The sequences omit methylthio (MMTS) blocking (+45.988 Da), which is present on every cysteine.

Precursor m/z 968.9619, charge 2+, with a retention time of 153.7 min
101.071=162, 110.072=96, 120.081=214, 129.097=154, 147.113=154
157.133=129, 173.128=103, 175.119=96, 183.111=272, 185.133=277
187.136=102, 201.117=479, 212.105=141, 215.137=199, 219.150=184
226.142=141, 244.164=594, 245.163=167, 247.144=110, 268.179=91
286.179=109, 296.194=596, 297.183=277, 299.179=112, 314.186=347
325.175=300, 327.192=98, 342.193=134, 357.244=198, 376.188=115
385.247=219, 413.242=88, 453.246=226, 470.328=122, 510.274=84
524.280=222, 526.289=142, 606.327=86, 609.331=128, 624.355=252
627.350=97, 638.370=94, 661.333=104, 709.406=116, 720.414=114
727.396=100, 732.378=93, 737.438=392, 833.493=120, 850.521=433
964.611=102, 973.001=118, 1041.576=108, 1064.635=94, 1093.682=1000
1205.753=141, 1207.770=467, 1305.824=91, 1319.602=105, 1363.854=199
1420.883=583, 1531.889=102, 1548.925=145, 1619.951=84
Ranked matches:
1. FVELEAECPLVAEQWK	90%
Modified residues: only the fixed ones; Elemental formula: C88H133N19O26S2; Intensity explained: 9%; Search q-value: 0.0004; Organism: Gallus gallus; Measured neutral mass: 1935.909 Da
Annotated peaks: 101.071 Imm-Q | 120.081 Imm-F | 147.113 y1 | 219.150 a2 | 247.144 b2 | 376.188 b3 | 661.333 y5 | 1319.602 y11

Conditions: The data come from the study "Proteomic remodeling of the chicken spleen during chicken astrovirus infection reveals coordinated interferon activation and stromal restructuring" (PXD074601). The sample was taken from Gallus gallus. Peptides were generated by digestion with trypsin. For these measurements the instrument was Q Exactive.